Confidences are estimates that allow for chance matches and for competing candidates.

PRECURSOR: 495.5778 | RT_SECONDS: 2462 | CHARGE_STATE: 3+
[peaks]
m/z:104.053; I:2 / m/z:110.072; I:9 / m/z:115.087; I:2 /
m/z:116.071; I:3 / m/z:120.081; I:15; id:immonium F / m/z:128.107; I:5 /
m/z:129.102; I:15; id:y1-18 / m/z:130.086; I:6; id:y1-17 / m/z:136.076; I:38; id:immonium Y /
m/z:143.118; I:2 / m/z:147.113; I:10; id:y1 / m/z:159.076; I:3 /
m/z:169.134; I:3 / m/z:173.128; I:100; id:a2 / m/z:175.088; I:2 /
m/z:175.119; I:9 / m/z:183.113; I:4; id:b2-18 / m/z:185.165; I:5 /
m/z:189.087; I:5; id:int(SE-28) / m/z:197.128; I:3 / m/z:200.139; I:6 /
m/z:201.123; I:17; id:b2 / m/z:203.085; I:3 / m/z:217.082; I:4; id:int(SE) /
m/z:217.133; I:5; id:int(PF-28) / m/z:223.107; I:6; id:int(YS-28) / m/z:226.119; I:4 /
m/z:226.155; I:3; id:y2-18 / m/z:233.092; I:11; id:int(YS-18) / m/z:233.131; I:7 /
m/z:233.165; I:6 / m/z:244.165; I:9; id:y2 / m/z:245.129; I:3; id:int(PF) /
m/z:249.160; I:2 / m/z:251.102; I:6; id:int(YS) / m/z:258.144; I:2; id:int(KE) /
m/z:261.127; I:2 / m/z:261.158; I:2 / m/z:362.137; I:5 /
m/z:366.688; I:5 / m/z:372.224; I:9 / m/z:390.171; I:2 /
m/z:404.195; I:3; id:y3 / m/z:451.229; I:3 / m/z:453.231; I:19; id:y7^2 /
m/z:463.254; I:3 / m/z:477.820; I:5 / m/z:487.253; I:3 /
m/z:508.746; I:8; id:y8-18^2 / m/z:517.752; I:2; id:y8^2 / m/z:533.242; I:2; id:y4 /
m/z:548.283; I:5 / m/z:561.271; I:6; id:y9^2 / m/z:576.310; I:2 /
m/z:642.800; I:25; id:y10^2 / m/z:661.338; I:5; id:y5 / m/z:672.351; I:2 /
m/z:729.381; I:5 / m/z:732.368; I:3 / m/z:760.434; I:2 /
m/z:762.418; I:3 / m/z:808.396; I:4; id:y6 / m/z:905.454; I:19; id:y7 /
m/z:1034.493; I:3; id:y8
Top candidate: SLYSEPFKEC[+57.0215]PK, 0.99
Modified residues: carbamidomethylation on C10
Precursor error: +6.6 ppm
Explained intensity: 72%
Bonds covered: 10 of 11
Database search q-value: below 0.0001
Protein's organism: Mus musculus
Precursor neutral mass: 1483.712 Da
Order not fixed by the main ion series: S1-L2

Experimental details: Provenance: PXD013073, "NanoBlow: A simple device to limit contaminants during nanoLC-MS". The sample material stems from Mus musculus. Sample conditions: material: brain tryptic digest; dose: 100 ng peptide injected. The digest was prepared with trypsin. Instrument used: Q Exactive. Fragmentation used: HCD.